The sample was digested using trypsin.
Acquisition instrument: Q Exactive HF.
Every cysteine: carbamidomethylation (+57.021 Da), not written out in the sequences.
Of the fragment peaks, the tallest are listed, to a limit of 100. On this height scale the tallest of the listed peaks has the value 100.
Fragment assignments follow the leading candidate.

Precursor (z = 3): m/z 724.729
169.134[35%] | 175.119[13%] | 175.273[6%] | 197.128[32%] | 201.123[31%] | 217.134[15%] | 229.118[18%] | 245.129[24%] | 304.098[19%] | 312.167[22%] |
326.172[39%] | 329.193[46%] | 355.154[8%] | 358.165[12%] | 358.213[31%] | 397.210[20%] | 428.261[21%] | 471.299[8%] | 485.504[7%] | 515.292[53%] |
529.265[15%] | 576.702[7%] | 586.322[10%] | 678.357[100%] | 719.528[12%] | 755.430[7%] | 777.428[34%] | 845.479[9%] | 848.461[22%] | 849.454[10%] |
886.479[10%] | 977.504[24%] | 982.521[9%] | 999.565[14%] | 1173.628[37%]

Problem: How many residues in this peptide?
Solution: Peptide length = 19 residues.

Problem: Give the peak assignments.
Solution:
mz,ion
175.12,y1 +R
329.19,y3 +PG
428.26,y4 +V
515.29,y5 +S
678.36,y6 +Y
777.43,y7 +V
848.46,y8 +A
977.50,y9 +E
1173.63,y11 +PV
229.12,b2 +DL
358.17,b3 +E
529.27,b4 +K[Carbamyl]
886.48,b7 +PFL
999.57,b8 +L
312.17,y3-NH3
982.52,b8-NH3
201.12,a2
169.13,int. PV-CO
197.13,int. PV
217.13,int. PF-CO
245.13,int. PF
326.17,int. PVE
358.21,int. PFL
397.21,int. PVEA
471.30,int. PFLL

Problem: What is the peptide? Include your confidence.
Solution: DLEK[Carbamyl]PFLLPVEAVYSVPGR
Posterior probability: 90%

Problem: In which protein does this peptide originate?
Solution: Elongation factor Tu, mitochondrial (TUFM, P49411), residues 256 to 274.

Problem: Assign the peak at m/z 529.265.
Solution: The signal at m/z 529.265 corresponds to b4, namely the first 4 residues (DLEK), charge 1+.

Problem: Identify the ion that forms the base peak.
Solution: The peak at m/z 678.357 is assigned to y6, which represents the last 6 residues (YSVPGR), charge 1+.